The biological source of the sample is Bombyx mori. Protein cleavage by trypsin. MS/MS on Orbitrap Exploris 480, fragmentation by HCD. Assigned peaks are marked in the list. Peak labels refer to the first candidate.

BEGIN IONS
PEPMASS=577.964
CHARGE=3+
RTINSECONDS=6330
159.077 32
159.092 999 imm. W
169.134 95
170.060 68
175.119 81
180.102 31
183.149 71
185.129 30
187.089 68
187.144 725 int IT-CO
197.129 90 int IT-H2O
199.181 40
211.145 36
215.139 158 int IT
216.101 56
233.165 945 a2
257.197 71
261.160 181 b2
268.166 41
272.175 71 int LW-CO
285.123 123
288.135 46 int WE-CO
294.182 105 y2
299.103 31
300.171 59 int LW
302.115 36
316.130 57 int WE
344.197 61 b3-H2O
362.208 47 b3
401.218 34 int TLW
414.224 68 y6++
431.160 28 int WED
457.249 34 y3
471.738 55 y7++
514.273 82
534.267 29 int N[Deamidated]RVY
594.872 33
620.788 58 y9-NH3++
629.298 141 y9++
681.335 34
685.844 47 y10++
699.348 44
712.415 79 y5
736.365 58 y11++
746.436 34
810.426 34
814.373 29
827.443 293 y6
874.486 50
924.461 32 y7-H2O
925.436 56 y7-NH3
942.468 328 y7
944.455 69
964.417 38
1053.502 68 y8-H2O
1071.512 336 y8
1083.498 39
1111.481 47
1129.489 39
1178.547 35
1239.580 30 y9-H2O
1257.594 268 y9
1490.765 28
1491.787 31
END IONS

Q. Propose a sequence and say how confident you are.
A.
- FITLWEDN[Deamidated]RVYFK [99%]

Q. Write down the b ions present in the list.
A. b2 and b3.

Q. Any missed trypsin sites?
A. It contains 1, located after R9.

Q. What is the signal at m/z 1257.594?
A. The annotation at m/z 1257.594 is y9, which stands for the last 9 residues (WEDNRVYFK), charge 1+.

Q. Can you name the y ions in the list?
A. y2, y3, y5, y6, y7, y8, y9, y10 and y11.